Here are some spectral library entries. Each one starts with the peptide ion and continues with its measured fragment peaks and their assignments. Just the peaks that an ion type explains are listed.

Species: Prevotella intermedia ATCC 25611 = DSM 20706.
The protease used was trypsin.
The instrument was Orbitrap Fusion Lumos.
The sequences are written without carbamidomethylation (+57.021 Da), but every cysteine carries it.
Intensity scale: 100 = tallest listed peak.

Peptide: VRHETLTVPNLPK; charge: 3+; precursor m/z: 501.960
110.071 (5) immonium H
129.102 (21) y1-18
130.086 (5) y1-17
147.113 (14) y1
212.103 (23) int. PN
215.139 (6) int. TL
226.155 (6) y2-18
244.165 (36) y2
261.643 (11) b4(2+)
284.676 (14) y5(2+)
303.161 (11) b5-18(2+)
312.167 (31) b5(2+)
325.187 (25) int. PNL
357.250 (8) y3
368.709 (14) b6(2+)
393.235 (9) b3
410.227 (40) b7-18(2+)
419.233 (15) b7(2+)
522.278 (9) b4
568.346 (100) y5
605.316 (11) b5-18
623.326 (25) b5
667.414 (17) y6
736.412 (10) b6
768.461 (24) y7
819.448 (25) b7-18
837.457 (15) b7
908.529 (5) a8
936.526 (9) b8
Match probability: 99%

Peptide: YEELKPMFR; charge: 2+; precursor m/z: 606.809
102.055 (2) immonium E
136.076 (38) immonium Y
175.119 (9) y1
229.101 (2) int. PM
242.186 (8) int. LK
259.093 (7) int. EE
265.119 (44) a2
293.114 (49) b2
305.161 (2) y2-17
322.188 (2) y2
339.692 (3) y5(2+)
372.177 (3) int. EEL
394.161 (2) a3
396.234 (2) y6(2+)
422.156 (39) b3
451.750 (12) y7-18(2+)
453.229 (2) y3
460.755 (4) y7(2+)
461.257 (4) y7(2+) 13C
507.247 (2) a4
516.272 (6) y8-18(2+)
516.773 (6) y8-18(2+) 13C
525.277 (9) y8(2+)
525.778 (11) y8(2+) 13C
533.255 (6) y4-17
535.242 (4) b4
550.281 (100) y4
661.353 (2) y5-17
678.376 (34) y5
791.460 (23) y6
902.492 (2) y7-18
920.502 (28) y7
1049.545 (5) y8
1050.548 (6) y8 13C
Match probability: 99%